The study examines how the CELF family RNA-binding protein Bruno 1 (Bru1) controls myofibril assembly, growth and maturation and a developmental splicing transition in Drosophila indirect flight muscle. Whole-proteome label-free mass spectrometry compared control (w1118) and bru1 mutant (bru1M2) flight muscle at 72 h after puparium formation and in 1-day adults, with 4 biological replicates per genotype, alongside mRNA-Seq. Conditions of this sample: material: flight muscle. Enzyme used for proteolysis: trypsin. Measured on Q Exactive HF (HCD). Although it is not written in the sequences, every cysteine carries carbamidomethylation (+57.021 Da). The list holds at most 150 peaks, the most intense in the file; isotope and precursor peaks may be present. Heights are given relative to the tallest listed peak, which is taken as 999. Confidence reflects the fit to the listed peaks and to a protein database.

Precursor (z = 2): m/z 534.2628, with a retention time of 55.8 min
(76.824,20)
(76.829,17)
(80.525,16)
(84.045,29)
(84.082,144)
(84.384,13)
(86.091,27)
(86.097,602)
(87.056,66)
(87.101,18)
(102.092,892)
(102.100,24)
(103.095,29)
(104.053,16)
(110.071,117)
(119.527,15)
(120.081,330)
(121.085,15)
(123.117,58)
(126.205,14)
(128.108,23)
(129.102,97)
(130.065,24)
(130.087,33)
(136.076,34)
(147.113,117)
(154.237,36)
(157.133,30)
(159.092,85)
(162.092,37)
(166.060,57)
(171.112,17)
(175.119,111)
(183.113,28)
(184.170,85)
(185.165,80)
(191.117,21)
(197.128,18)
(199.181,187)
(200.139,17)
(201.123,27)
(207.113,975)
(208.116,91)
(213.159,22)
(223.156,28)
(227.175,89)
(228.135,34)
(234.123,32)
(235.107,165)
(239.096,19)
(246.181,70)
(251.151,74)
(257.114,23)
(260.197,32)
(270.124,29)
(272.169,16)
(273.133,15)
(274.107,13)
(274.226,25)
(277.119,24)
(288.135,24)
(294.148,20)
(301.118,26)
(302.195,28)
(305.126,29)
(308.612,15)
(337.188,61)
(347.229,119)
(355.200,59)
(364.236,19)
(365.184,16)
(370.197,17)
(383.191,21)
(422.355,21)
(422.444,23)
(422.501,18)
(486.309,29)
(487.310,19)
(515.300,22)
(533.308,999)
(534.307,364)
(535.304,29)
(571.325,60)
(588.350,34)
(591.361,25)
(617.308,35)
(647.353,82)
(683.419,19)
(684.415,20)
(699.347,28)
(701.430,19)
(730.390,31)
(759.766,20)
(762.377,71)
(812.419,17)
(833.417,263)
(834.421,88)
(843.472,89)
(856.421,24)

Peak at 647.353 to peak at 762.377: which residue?
Subtraction gives 115.024, which matches the residue mass of aspartate (D) (115.027).

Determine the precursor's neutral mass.
Evaluating 2 × (m/z − 1.00728) gives 1066.511 Da.

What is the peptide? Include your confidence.
  SFADNWSLK, 0.99

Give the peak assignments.
147.113 y1 | 260.197 y2 | 347.229 y3 | 647.353 y5 | 762.377 y6 | 833.417 y7 | 235.107 b2 | 129.102 y1-H2O | 130.087 y1-NH3 | 515.300 y4-H2O | 288.135 b3-H2O | 207.113 a2 | 183.113 internal SL-H2O | 201.123 internal SL | 84.082 imm(K-NH3) | 86.097 imm(L/I) | 87.056 imm(N) | 120.081 imm(F) | 159.092 imm(W) | 87.101 imm(L/I) M+1 | 121.085 imm(F) M+1 | 208.116 a2 M+1 | 834.421 y7 M+1

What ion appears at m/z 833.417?
m/z 833.417 = y7; the last 7 residues (ADNWSLK), charge 1+.